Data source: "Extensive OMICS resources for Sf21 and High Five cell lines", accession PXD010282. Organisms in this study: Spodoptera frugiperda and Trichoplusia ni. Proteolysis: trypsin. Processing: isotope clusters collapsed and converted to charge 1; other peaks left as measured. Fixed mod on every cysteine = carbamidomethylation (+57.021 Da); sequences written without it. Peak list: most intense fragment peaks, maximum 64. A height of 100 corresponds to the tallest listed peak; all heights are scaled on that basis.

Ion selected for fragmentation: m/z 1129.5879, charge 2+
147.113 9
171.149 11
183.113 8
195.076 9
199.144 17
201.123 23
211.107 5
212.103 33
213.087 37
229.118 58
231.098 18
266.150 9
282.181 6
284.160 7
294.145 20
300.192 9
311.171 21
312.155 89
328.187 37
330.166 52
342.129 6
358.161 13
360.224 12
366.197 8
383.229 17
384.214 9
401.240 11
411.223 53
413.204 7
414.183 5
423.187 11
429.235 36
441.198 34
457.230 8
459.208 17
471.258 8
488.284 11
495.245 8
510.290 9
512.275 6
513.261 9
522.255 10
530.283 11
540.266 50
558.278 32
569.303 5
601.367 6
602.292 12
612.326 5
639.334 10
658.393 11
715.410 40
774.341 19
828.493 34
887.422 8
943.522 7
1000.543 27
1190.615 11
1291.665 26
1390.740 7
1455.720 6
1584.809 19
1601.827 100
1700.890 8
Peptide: ETVVEVPNVTW(+3.99)GDIGGLQNVK (0.90)
Formula: C99H160N26O34
Monoisotopic mass: 2257.1590 Da
Precursor neutral mass: 2257.161 Da
Annotated peaks: y1 at 147.113 | y3 at 360.224 | y4 at 488.284 | y5 at 601.367 | y6 at 658.393 | y7 at 715.410 | y8 at 828.493 | y9 at 943.522 | y10 at 1000.543 | y11 at 1190.615 | y12 at 1291.665 | y13 at 1390.740 | y15 at 1601.827 | y16 at 1700.890 | b2 at 231.098 | b3 at 330.166 | b4 at 429.235 | b5 at 558.278 | y4-17 at 471.258 | y15-17 at 1584.809 | b2-18 at 213.087 | b3-18 at 312.155 | b4-18 at 411.223 | b5-18 at 540.266 | b6-18 at 639.334 | a4 at 401.240 | a5 at 530.283 | internal-VV-28 at 171.149 | internal-TV-18 at 183.113 | internal-VV at 199.144 | internal-TV at 201.123 | internal-VE-18 at 211.107 | internal-PN at 212.103 | internal-VE at 229.118 | internal-TVV-18 at 282.181 | internal-TVV at 300.192 | internal-VPN at 311.171 | internal-VVE at 328.187 | internal-PNVTW(+3.99) at 602.292